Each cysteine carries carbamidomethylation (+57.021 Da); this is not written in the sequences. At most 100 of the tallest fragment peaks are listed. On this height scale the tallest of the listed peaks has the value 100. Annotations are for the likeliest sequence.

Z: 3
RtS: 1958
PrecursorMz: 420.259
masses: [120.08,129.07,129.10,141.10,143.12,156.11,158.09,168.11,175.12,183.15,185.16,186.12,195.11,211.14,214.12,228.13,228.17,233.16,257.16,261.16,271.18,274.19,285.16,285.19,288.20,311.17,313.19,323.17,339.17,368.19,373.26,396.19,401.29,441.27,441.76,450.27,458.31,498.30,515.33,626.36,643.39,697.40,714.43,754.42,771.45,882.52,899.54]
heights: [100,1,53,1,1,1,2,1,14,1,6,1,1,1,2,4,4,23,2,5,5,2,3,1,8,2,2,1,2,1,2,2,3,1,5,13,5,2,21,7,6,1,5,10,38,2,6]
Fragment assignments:
| m/z | ion |
|---|---|
| 175.12 | y1 +R |
| 288.20 | y2 +L |
| 401.29 | y3 +L |
| 458.31 | y4 +G |
| 515.33 | y5 +G |
| 643.39 | y6 +Q |
| 714.43 | y7 +A |
| 771.45 | y8 +G |
| 899.54 | y9 +K |
| 450.27 | y9^2 |
| 261.16 | b2 +FL |
| 158.09 | y1-NH3 |
| 271.18 | y2-NH3 |
| 498.30 | y5-NH3 |
| 626.36 | y6-NH3 |
| 697.40 | y7-NH3 |
| 754.42 | y8-NH3 |
| 882.52 | y9-NH3 |
| 441.76 | y9-NH3^2 |
| 233.16 | a2 |
| 129.07 | int(GA) |
| 186.12 | int(KG) |
| 228.13 | int(GGL) |
| 228.17 | int(VK) |
| 257.16 | int(KGA) |
| 285.19 | int(VKG) |
| 120.08 | immonium F |
Proposed peptides:
- FLVKGAQGGLLR (0.99)
Mods: none | Theoretical neutral mass: 1257.7557 Da | Intensity explained: 77% | Cleavages seen: 10 of 11 | Observed mass: 1257.755 Da

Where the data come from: Sample conditions: run type: standard. The fragmentation method was HCD. These are synthetic peptides, not a digest.